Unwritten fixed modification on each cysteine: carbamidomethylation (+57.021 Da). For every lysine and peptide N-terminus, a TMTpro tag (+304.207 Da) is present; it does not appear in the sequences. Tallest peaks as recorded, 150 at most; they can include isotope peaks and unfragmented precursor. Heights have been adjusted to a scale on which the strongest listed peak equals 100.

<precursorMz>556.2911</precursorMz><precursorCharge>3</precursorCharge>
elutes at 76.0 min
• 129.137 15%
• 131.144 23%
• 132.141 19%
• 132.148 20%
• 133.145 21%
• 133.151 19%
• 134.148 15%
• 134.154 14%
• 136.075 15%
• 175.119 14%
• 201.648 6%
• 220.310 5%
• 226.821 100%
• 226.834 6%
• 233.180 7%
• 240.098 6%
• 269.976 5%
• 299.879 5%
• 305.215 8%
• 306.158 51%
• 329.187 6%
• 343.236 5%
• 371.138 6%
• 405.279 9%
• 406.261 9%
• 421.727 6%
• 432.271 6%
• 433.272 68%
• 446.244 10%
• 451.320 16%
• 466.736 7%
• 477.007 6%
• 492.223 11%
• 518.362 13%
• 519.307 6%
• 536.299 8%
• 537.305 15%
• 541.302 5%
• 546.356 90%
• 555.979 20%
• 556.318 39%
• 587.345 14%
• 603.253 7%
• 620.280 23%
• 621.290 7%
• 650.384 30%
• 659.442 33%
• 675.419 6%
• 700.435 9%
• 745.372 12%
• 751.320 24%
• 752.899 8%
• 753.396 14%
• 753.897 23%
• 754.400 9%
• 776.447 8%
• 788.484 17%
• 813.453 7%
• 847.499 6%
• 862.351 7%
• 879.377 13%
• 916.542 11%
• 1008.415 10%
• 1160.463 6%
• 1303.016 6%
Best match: QLLEQMQADMR (very strong, 99%)
Modifications: only the fixed ones; Molecular formula: C63[13C]7H120N18[15N]2O22S2; Error: +0.7 ppm; Matched intensity: 53%; Bond coverage: 9 of 10; Neutral mass: 1665.851 Da; Residues the ladder does not order: A8-D9
Peak labels: 175.119 y1; 306.158 y2; 492.223 y4; 620.280 y5; 751.320 y6; 879.377 y7; 1008.415 y8; 433.272 b1; 546.356 b2; 659.442 b3; 788.484 b4; 916.542 b5; 603.253 y5-NH3; 862.351 y7-NH3; 405.279 a1; 518.362 a2; 305.215 tag ion; 129.137 reporter ion; 131.144 reporter ion; 132.141 reporter ion; 132.148 reporter ion; 133.145 reporter ion; 133.151 reporter ion; 134.148 reporter ion; 134.154 reporter ion

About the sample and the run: The digestion used trypsin. The peptides were measured on Orbitrap Fusion Lumos.